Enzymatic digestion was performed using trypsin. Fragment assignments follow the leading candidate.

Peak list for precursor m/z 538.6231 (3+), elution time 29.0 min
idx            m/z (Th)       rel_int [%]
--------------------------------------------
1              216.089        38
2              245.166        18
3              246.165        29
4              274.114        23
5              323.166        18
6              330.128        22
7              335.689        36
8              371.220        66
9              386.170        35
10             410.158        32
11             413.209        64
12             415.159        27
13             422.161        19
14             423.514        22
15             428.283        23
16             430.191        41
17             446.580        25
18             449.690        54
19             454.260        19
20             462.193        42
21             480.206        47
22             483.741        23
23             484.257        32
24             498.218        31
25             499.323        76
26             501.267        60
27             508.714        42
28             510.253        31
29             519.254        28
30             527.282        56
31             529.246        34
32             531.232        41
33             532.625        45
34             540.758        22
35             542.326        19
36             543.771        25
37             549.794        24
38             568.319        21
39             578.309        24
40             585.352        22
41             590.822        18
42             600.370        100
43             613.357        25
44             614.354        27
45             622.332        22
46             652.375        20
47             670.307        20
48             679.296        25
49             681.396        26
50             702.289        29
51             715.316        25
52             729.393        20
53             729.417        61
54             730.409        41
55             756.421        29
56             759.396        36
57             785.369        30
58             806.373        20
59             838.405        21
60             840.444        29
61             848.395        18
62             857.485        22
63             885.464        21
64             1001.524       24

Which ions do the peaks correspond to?
ion	m/z
y(4)	428.283
y(5) +A	499.323
y(6) +T	600.370
y(7) +E	729.417
y(8) +Q	857.485
y(10) +GS	1001.524
y(10)^2	501.267
y(12)^2 +EL	622.332
b(5)	613.357
b(6)^2 +G	335.689
b(8) +SQ	885.464
y(8)-NH3	840.444
b(6)-H2O	652.375
precursor-H2O^3	532.625
QETA internal	430.191

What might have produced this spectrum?
KLEELGSQETAALPK
Match probability: 0.99